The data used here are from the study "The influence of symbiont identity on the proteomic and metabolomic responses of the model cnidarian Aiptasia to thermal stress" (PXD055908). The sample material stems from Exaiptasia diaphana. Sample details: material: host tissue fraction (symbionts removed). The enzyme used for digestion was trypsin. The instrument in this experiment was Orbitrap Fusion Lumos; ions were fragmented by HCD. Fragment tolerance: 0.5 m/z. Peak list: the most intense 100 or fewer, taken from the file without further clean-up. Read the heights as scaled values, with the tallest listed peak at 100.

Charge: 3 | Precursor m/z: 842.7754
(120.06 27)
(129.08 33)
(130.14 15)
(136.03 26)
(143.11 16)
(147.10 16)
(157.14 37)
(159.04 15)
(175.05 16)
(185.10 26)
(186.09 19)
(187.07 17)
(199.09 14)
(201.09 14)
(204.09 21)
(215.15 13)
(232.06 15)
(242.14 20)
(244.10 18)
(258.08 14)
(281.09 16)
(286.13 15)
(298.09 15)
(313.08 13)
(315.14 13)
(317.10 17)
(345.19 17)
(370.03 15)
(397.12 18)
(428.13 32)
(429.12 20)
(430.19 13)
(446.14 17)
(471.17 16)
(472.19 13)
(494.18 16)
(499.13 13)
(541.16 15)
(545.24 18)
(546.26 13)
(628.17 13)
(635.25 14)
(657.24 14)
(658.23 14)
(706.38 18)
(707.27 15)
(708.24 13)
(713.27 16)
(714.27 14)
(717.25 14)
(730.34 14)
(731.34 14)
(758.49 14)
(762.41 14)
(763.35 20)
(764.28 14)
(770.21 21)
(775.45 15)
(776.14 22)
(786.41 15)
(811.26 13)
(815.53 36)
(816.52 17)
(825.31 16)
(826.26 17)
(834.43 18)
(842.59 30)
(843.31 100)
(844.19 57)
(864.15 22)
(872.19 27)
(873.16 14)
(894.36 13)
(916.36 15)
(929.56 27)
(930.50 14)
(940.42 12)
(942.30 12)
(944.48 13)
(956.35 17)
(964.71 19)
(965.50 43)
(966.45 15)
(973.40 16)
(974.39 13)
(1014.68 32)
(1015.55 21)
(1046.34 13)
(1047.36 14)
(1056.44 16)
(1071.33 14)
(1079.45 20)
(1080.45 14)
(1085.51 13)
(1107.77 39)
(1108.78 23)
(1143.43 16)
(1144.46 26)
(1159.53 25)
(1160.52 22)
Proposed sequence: ALQGEVADLGD(+57.02)QLGEGGKSVVELGK
Posterior probability: 50%
Alternatives: ALQGEVAD(+57.02)LGDQLGEGGKSVVELGK (prob. 10%)
These differ only in where the modification sits.
What each peak is, assuming the first: 147.10 y1, 157.14 a2, 185.10 b2, 204.09 y2, 313.08 b3, 317.10 y3, 370.03 b4, 446.14 y4, 499.13 b5, 545.24 y5, 731.34 y7, 815.53 y16++, 834.43 b17++, 872.19 y17++, 916.36 y9, 929.56 y18++, 942.30 b19++, 973.40 y10, 1014.68 y20++, 1085.51 y11-NH3, 1107.77 y22++, 1159.53 y12, 1160.52 y12 isotope